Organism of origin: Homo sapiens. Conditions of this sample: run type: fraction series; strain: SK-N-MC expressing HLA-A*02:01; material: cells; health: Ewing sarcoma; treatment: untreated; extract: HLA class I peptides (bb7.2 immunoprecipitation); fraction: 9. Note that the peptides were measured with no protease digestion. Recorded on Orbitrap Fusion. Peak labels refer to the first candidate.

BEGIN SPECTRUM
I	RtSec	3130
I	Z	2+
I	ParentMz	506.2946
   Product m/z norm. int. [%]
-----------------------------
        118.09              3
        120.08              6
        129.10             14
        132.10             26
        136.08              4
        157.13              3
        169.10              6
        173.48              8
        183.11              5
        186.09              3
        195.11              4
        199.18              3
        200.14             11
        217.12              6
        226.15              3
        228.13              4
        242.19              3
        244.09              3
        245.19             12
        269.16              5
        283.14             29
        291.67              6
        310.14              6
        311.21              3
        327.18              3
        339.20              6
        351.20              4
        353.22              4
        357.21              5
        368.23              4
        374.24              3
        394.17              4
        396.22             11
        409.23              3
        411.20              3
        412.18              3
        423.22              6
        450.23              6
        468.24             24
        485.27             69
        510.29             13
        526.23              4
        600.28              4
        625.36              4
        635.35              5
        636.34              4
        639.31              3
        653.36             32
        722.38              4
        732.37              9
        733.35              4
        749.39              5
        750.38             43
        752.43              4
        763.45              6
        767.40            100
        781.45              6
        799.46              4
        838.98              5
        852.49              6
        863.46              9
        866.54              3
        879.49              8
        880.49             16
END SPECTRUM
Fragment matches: 132.10 y1, 169.10 internal PA, 186.09 internal AN, 200.14 internal NL-CO, 228.13 internal NL, 242.19 b2, 244.09 internal DQ, 245.19 y2, 283.14 internal PAN, 291.67 b5 2+, 327.18 b6 2+, 339.20 b3-H2O, 357.21 b3, 396.22 internal PANL, 411.20 internal QPAN, 412.18 internal DQPA, 468.24 b4-NH3, 485.27 b4, 510.29 y5-NH3, 625.36 a6, 635.35 b6-H2O, 636.34 b6-NH3, 653.36 b6, 749.39 b7-H2O, 750.38 b7-NH3, 767.40 b7, 852.49 a8, 863.46 b8-NH3, 880.49 b8
Hits:
1) KLDQPANLL (99%)
PTMs: none
Calculated mass: 1010.5760 Da
Precursor mass error: -1.4 ppm
Share of listed intensity explained: 73%
Bonds covered: 7 of 8
Protein match: Eukaryotic translation initiation factor 4 gamma 3 (EIF4G3, O43432)
Residues: 1520-1528
Measured neutral mass: 1010.575 Da
Order not fixed by the main ion series: K1-L2